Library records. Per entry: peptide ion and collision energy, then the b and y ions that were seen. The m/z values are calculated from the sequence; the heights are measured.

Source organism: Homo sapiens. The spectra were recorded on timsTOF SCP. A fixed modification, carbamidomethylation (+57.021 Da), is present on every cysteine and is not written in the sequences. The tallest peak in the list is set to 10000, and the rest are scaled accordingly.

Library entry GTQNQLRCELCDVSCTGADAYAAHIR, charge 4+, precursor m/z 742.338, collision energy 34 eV
425.262;2328 y3
458.735;8794 y8++
494.254;10000 y9++
496.299;776 y4
522.765;5171 y10++
529.237;1982 b5
544.251;4053 b9++
567.336;6294 y5
573.289;7847 y11++
642.321;2328 b6
653.304;7153 y12++
696.820;5259 y13++
730.399;1810 y6
738.322;4827 b12++
746.354;5776 y14++
801.437;4397 y7
883.883;4741 y16++
916.464;3188 y8
990.422;5000 b17++
1044.522;3794 y10
1087.495;2069 b9

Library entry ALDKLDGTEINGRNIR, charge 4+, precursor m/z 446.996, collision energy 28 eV
288.203;1716 y2
300.155;381 b3
308.188;953 y5++
357.195;2357 b7++
365.209;2305 y6++
402.246;3586 y3
421.751;4385 y7++
472.240;1508 b9++
486.273;2427 y8++
528.782;589 b10++
536.797;1733 y9++
541.334;832 b5
558.347;1022 y4
565.307;5635 y10++
614.314;1941 b12++
615.369;1109 y5
622.821;10000 y11++
656.361;901 b6
679.363;9517 y12++
692.365;1092 b13++
713.383;624 b7
729.411;607 y6
743.410;1196 y13++
800.924;1161 y14++
805.928;832 b15++
814.430;347 b8
842.495;1161 y7
1056.557;762 b10
1072.586;607 y9
1129.607;815 y10

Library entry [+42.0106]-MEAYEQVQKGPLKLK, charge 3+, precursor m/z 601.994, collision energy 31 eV
260.197;2128 y2
303.101;8584 b2
374.138;3972 b3
388.292;4468 y3
456.305;7163 y8++
501.376;2057 y4
505.840;4326 y9++
537.201;1489 b4
569.869;8228 y10++
575.266;2695 b9++
598.429;2695 y5
603.777;2908 b10++
634.390;10000 y11++
655.450;4114 y6
715.922;5747 y12++
751.440;9575 y13++
783.545;5034 y7
815.962;10000 y14++
893.371;2554 b7
911.604;3049 y8
1010.672;3760 y9

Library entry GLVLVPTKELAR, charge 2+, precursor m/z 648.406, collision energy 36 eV
270.181;4602 b3
488.283;6665 y4
616.378;7935 y5
814.478;8569 y7
913.547;10000 y8

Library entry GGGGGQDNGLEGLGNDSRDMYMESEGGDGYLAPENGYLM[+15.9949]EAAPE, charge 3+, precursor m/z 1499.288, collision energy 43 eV
245.113;10000 y2
316.150;5903 y3
387.187;4810 y4
516.230;1421 y5
529.200;2021 b7
663.265;2186 y6
776.349;2568 y7
813.349;2405 b10
942.391;2896 b11
944.398;3442 b20++
1112.497;2732 b13
1155.971;1584 b23++
1199.487;2896 b24++
1264.008;2622 b25++
1336.573;492 y12
1520.694;1202 y14

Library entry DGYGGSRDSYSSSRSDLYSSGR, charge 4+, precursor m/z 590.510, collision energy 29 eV
406.204;8301 y4
569.268;9058 y5
651.308;6792 y12++
682.352;5850 y6
693.295;6982 b7
732.839;9810 y13++
797.379;4150 y7
808.322;7168 b8
895.354;10000 b9

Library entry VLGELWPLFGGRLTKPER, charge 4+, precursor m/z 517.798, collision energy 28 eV
399.224;6821 b4
401.214;9292 y3
507.296;10000 y9++
512.308;1059 b5
529.309;7061 y4
580.830;9058 y10++
630.357;5649 y5
637.372;8589 y11++
685.899;8940 y12++
770.438;7178 b14++
778.938;8472 y13++